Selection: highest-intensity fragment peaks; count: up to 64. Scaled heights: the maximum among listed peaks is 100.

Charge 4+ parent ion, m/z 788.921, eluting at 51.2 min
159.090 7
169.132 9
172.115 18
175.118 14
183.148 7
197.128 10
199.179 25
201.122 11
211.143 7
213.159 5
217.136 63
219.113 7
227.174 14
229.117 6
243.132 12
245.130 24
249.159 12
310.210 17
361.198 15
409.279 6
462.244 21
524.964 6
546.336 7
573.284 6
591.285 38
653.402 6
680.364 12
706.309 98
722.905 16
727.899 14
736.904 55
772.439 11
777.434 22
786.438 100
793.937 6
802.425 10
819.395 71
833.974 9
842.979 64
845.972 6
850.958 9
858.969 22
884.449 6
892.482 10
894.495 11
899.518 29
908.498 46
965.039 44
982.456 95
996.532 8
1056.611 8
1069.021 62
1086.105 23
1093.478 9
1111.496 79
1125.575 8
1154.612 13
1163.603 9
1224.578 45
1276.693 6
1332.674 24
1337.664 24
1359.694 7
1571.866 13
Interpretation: MIPVLVHN[Deamidated]GKPISESLVILEYIDETWR
ID confidence: probable
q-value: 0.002
Precursor neutral mass: 3151.655 Da
Residues the ladder does not order: M1-I2, P3-V6, H7-S15
Fragment annotation:
- 159.090: Imm-W
- 169.132: int(PV-CO)
- 175.118: y1
- 183.148: int(IP-CO)
- 197.128: int(PV)
- 199.179: int(IL-CO)
- 201.122: int(IS)
- 211.143: int(IP)
- 213.159: int(VL)
- 217.136: a2
- 227.174: int(IL)
- 229.117: int(ID)
- 243.132: int(LE)
- 245.130: b2
- 310.210: int(IPV)
- 361.198: y2
- 409.279: int(PVLV)
- 462.244: y3
- 546.336: int(PVLVH)
- 591.285: y4
- 653.402: b6
- 706.309: y5
- 802.425: b15(2+)
- 819.395: y6
- 858.969: b16(2+)
- 908.498: b17(2+)
- 965.039: b18(2+)
- 982.456: y7
- 1086.105: b20(2+)
- 1111.496: y8
- 1224.578: y9
- 1337.664: y10

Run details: The biological material was derived from Arabidopsis thaliana. Experimental condition: strain: PSB-D; material: cell suspension culture. The digest was prepared with trypsin. Recorded on Q Exactive.